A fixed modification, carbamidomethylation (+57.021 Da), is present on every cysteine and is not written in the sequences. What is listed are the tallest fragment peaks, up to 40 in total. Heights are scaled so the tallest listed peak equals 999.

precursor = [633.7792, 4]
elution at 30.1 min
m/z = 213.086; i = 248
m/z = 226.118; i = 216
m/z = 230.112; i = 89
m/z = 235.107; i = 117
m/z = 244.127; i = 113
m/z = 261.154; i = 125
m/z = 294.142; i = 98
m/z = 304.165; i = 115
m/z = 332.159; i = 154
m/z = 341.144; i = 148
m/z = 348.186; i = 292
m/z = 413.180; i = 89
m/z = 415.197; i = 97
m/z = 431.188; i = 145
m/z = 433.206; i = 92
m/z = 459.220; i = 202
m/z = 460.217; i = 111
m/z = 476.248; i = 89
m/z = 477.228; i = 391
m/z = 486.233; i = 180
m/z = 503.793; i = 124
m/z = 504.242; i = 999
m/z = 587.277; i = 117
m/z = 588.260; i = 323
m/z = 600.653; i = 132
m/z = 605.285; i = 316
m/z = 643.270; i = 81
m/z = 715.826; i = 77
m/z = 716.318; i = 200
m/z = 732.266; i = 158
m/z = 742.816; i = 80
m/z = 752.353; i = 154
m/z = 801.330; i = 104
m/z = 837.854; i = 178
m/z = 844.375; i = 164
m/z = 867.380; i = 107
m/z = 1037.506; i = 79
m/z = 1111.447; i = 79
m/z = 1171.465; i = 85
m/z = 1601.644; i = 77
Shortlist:
1. (ac)-M(ox)FTTAPDQVDKEDEDFQESNK [0.90]
Mods: acetylation on the N-terminus and oxidation on M1 | Elemental formula: C106H158N26O44S | Theoretical neutral mass: 2531.0646 Da | Mass error: +9.1 ppm | Share of listed intensity explained: 38% | Cleavages seen: 7 of 20 | Organism: Homo sapiens | Stretches of unproven order: M1-E12, D13-E14, N20-K21
Peaks accounted for:
230.112 y4-H2O++
244.127 y2-NH3
261.154 y2
294.142 y5-H2O++
341.144 internal-PDQ
348.186 y3
459.220 y4-H2O
477.228 y4
587.277 y5-H2O
588.260 y5-NH3
605.285 y5
752.353 y6
867.380 y7
1111.447 y9

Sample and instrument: The material is from Homo sapiens. Conditions of this sample: material: urine; method: MStern blot, Q Exactive, 75 min gradient, DDA. Protease for the digest: trypsin. The technique used to fragment the peptides was HCD.